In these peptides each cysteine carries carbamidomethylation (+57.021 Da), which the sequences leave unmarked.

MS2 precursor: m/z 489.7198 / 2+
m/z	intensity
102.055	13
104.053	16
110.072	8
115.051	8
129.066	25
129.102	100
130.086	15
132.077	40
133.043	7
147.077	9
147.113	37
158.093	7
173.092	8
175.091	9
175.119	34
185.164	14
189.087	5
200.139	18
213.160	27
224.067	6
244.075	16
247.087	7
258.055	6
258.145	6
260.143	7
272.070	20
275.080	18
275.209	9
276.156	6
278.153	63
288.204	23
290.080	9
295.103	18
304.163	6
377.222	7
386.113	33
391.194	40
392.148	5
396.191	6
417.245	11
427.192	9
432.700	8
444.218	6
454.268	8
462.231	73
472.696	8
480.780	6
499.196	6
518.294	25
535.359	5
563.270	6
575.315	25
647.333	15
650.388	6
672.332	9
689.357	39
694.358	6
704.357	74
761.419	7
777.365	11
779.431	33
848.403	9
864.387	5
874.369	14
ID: ECNLASER
Chance of being right: 0.99
Modified residues: only the fixed ones
Precursor mass error: +1.4 ppm
Intensity explained: 29%
Cleavages seen: 6 of 7
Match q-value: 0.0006
Protein: DNA helicase B (Helb, Q6NVF4)
Residues: 128-135
Order not fixed by the main ion series: E1-C2
Peaks accounted for: 175.12 = y1 +R, 304.16 = y2 +E, 391.19 = y3 +S, 462.23 = y4 +A, 575.32 = y5 +L, 689.36 = y6 +N, 290.08 = b2 +EC, 158.09 = y1-17, 444.22 = y4-18, 672.33 = y6-17, 272.07 = b2-18, 386.11 = b3-18, 499.20 = b4-18, 102.06 = a1, 133.04 = immonium C(cam)

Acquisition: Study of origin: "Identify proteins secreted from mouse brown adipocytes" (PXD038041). Organism(s): Mus musculus. Sample conditions: strain: immortalized brown preadipocytes; material: conditioned medium of differentiated brown adipocytes; medium: serum-free medium, 24 h; extract: 3-kDa concentrated secreted proteins, in-gel tryptic digest. Proteolytic enzyme: trypsin. Spectrometer: Q Exactive.